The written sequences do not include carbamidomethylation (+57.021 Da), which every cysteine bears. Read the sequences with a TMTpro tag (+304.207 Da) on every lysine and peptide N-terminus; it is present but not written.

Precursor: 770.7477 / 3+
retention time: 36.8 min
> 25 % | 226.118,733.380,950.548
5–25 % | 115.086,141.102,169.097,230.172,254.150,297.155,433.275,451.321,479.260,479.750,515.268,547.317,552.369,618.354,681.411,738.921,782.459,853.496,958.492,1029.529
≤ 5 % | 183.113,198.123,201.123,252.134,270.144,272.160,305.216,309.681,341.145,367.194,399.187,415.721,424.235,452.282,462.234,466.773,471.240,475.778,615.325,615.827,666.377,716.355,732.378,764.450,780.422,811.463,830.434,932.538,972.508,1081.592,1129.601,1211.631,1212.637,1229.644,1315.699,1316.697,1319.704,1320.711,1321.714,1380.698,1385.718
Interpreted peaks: y1 (451.321); y2 (552.369); y3 (681.411); y4 (782.459); y5 (853.496); y6 (950.548); y6^2 (475.778); y7 (1081.592); b1 (433.275); b2 (547.317); b3 (618.354); b4 (733.380); b5 (830.434); b6 (958.492); b7 (1029.529); b9 (1229.644); y4-H2O (764.450); y6-H2O (932.538); y6-H2O^2 (466.773); y12-H2O^2 (780.422); b4-NH3 (716.355); b9-H2O (1211.631); int(PA-CO) (141.102); int(PA) (169.097); int(VT-H2O) (183.113); int(PQ-CO) (198.123); int(VT) (201.123); int(PQ) (226.118); int(PAT-H2O) (252.134); int(AVT-H2O) (254.150); int(PAT) (270.144); int(AVT) (272.160); int(PQA) (297.155); int(DPQ) (341.145); int(PATE) (399.187); intact tag (305.216); b9-H2O M+1 (1212.637)
Interpretation: QNADPQAVTMPATETK
Confidence in the match: high
Modified residues: only the fixed ones
Molecular formula: C86[13C]14H166N22[15N]4O33S
Precursor mass error: +1.3 ppm
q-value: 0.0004
Protein match: Melanoma-associated antigen D2 (MAGED2, Q9UNF1)
Location: 109-124
Species: Homo sapiens
Precursor neutral mass: 2309.221 Da
Stretches of unproven order: V8-T9

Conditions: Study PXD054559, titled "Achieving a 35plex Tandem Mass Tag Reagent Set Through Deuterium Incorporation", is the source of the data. The sample was sourced from Homo sapiens. Conditions of this sample: material: cells. Enzymatic digestion was performed using trypsin. MS/MS fragmentation: HCD.